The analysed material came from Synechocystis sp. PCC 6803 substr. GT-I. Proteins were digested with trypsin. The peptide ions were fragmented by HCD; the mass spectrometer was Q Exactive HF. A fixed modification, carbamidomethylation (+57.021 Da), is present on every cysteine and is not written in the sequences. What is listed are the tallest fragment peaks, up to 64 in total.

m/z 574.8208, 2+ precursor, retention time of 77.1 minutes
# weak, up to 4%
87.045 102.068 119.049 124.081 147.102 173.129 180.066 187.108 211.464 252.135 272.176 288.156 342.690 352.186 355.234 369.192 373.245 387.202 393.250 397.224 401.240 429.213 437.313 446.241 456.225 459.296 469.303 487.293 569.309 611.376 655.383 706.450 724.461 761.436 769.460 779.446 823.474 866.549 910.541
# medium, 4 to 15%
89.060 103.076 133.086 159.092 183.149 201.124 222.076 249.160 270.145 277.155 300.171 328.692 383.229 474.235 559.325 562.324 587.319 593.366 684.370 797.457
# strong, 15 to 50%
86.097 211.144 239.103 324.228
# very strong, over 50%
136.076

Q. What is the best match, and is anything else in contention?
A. LSSLWPLLYG - 0.99

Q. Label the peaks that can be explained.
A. [(136.076, "Y immonium"), (239.103, "y2"), (86.097, "L/I immonium"), (211.144, "internal-PL"), (324.228, "internal-PLL"), (159.092, "W immonium"), (562.324, "y5"), (270.145, "b3-H2O"), (183.149, "internal-PL-CO"), (277.155, "internal-LY"), (587.319, "b5"), (797.457, "b7"), (249.160, "internal-LY-CO"), (684.370, "b6"), (474.235, "internal-SSLW"), (201.124, "b2"), (559.325, "a5"), (300.171, "internal-LW"), (383.229, "b4-H2O"), (352.186, "y3"), (288.156, "b3"), (397.224, "internal-LWP"), (779.446, "b7-H2O"), (487.293, "internal-PLLY"), (173.129, "a2"), (272.176, "internal-LW-CO"), (387.202, "internal-SLW"), (769.460, "a7"), (569.309, "b5-H2O"), (401.240, "b4"), (373.245, "a4"), (910.541, "b8"), (369.192, "internal-SLW-H2O")]

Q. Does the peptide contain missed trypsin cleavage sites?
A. Zero.

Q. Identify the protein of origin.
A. NAD(P)H-quinone oxidoreductase subunit K 1 (ndhK1, P19050), residues 50 to 59.

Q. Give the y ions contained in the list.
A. y2, y3 and y5.

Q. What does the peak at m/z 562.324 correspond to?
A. m/z 562.324 represents y5, namely the last 5 residues (PLLYG), charge 1+.